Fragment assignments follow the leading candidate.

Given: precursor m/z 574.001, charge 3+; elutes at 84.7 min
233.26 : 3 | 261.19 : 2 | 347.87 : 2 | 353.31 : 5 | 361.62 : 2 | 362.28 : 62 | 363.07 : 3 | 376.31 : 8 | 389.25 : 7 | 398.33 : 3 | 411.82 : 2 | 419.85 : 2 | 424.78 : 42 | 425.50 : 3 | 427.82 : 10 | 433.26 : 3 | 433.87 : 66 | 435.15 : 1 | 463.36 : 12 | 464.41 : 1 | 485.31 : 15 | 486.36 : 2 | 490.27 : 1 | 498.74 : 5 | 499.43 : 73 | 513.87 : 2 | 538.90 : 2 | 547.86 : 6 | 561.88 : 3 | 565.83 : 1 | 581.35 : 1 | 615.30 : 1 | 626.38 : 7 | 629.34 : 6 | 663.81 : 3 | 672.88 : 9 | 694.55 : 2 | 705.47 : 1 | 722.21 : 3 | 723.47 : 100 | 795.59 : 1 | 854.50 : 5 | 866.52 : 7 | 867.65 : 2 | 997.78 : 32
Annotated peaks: 723.47 = y4, 499.43 = b7²⁺, 433.87 = b6²⁺, 362.28 = y4²⁺, 424.78 = b6-H2O²⁺, 997.78 = b7, 463.36 = y2, 427.82 = y5²⁺, 672.88 = b10²⁺, 376.31 = y1, 866.52 = b6, 626.38 = y3, 389.25 = b5-H2O²⁺, 547.86 = b8²⁺, 629.34 = b9²⁺, 854.50 = y5, 398.33 = b5²⁺, 694.55 = b4, 347.87 = b4²⁺, 867.65 = b6 iso1, 464.41 = y2 iso1, 581.35 = b3
Shortlist:
#1 (+229.16)-HTLITAMPYSK(+229.16) | almost certain
Explained intensity: 88%
Cleavages seen: 8 of 10
Protein match: Uncharacterized protein (PAPYR_11845, A0ABQ8U5D1)
Organism: Paratrimastix pyriformis
Observed mass: 1718.981 Da
Order not fixed by the main ion series: H1-L3

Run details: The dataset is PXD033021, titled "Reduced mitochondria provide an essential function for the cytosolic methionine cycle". The specimen is from Paratrimastix pyriformis. Sample conditions: material: cells; tmt channels: differential centrifugation subcellular fractions (LOPIT). The protease here was trypsin. MS instrument: Orbitrap Fusion | fragmentation: CID. Fragments were measured at unit resolution, so match them within 0.5 m/z.